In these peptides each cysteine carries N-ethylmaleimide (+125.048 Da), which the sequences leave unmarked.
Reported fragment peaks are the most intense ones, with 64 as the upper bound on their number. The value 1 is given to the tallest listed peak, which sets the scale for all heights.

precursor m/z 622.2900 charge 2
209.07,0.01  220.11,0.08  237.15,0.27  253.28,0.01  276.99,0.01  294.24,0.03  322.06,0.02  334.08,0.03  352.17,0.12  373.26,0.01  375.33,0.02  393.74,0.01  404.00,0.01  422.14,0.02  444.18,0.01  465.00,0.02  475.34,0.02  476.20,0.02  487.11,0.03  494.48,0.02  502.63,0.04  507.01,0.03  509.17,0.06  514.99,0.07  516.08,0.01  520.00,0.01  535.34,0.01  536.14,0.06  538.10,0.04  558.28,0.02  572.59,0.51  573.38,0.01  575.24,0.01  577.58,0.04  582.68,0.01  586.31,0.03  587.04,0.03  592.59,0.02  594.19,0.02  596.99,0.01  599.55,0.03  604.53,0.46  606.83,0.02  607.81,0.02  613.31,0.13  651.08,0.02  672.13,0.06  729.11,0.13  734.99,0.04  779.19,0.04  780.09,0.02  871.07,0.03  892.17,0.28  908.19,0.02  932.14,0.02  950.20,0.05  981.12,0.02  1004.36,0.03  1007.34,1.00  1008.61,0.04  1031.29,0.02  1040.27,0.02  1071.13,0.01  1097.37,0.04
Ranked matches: {"VHDYGYSQFK": "99%"}
Molecular formula: C58H78N14O17; Calculated mass: 1242.5669 Da; Mass error: -1.2 ppm; Explained intensity: 65%; Bond coverage: 8 of 9; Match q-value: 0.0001; Observed mass: 1242.565 Da
Peaks accounted for:
ion	m/z
y8	1007.34
y9^2+	572.59
y7	892.17
b2	237.15
y6	729.11
prec-H2O^2+	613.31
b3	352.17
b4	514.99
y4	509.17
y5	672.13
b8	950.20
b9	1097.37
b6	734.99
b3-H2O	334.08
a4	487.11
y2	294.24
b4 iso1	516.08

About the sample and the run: enzyme=trypsin. The peptide ions were fragmented by CID; the mass spectrometer was Orbitrap Fusion Lumos. Expect fragment mass errors of up to 0.5 m/z.